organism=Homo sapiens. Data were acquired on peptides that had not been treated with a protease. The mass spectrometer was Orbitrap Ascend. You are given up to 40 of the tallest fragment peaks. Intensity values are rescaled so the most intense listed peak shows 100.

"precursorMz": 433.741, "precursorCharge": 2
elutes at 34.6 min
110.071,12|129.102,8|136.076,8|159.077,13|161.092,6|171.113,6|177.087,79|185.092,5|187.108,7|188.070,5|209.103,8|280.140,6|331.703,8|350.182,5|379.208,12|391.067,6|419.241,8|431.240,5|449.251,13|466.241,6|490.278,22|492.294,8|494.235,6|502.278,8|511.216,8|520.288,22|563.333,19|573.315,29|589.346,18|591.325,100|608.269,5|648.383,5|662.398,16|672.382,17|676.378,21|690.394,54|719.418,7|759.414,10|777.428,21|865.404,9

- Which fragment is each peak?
  - 591.325: b_6
- 177.087: y_2
- 690.394: b_7
- 573.315: b_6-H2O
- 520.288: b_5
- 490.278: PLHAA internal
- 777.428: b_8
- 563.333: a_6
- 589.346: PLHAAV internal
- 672.382: b_7-H2O
- 662.398: a_7
- 449.251: b_4
- 159.077: y_2-H2O
- 379.208: HAAV internal
- 110.071: immonium H
- 759.414: b_8-H2O
- 209.103: HA internal
- 492.294: a_5
- 419.241: PLHA internal
- 502.278: b_5-H2O
- 187.108: VS internal
- 280.140: HAA internal
- 171.113: a_2
- 431.240: b_4-H2O

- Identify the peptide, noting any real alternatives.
  TPLHAAVSA, probability 99%

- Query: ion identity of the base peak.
  The ion at m/z 591.325 is b_6, corresponding to the first 6 residues (TPLHAA), charge 1+.

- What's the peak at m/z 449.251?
  The ion b_4 gives the peak at m/z 449.251; it corresponds to the first 4 residues (TPLH), charge 1+.

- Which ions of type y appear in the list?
  y2.

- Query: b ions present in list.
  b4, b5, b6, b7 and b8.